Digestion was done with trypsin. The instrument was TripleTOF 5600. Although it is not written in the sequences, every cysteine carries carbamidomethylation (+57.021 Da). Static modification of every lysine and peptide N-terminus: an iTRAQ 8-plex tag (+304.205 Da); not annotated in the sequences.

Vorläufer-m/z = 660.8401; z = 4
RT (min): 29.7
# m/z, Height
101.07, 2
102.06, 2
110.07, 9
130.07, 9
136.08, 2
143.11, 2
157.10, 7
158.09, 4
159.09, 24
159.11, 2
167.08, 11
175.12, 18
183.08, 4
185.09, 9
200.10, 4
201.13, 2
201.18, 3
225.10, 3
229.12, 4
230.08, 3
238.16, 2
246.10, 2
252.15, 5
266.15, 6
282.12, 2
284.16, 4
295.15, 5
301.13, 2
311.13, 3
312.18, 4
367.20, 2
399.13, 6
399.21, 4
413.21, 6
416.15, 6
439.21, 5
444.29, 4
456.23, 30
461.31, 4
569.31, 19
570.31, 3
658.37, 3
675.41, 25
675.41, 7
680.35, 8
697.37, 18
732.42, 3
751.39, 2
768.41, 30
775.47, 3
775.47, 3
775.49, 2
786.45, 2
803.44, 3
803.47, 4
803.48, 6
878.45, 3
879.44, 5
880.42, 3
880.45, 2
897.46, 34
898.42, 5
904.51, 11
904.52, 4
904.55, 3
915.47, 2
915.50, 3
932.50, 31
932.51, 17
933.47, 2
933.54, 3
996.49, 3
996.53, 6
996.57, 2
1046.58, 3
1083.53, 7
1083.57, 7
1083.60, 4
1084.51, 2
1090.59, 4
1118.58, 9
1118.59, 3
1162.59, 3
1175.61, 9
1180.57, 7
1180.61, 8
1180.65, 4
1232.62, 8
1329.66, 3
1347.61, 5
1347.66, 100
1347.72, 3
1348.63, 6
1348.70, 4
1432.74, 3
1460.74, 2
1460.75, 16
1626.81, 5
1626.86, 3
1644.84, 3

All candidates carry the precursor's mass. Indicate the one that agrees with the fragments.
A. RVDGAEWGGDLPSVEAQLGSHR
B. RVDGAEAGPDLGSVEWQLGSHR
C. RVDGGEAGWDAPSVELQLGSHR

A.

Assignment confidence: 0.99
Peak assignments: 1347.66 [b10], 897.46 [y8], 456.23 [y4], 768.41 [y7], 675.41 [b3], 159.09 [Imm-W], 569.31 [y5], 697.37 [y6], 175.12 [y1], 932.51 [b6], 1460.75 [b11], 167.08 [internal-PS-H2O], 185.09 [internal-PS], 1175.61 [b8], 110.07 [Imm-H], 1180.61 [y11], 1232.62 [b9], 680.35 [y6-NH3], 1083.57 [y10], 157.10 [internal-PS-CO], 996.53 [y9], 266.15 [internal-PSV-H2O], 413.21 [internal-DLPS], 439.21 [y4-NH3], 879.44 [y8-H2O], 295.15 [y2-NH3], 1626.81 [b13-H2O], 904.52 [a6], 312.18 [y2], 158.09 [y1-NH3], 461.31 [b1], 1090.59 [a7], 229.12 [internal-DL], 399.21 [y3], 284.16 [internal-PSV], 200.10 [y3++], 803.47 [b5], 732.42 [b4], 1329.66 [b10-H2O], 658.37 [b3-NH3], 775.47 [a5], 225.10 [internal-SH], 1118.59 [b7], 230.08 [internal-GGD], 880.42 [y8-NH3], 1644.84 [b13], 1162.59 [y11-H2O], 1432.74 [a11], 102.06 [Imm-E], 282.12 [internal-GSH], 751.39 [y7-NH3], 201.13 [internal-DL-CO], 786.45 [b5-NH3], 915.47 [b6-NH3], 101.07 [Imm-Q]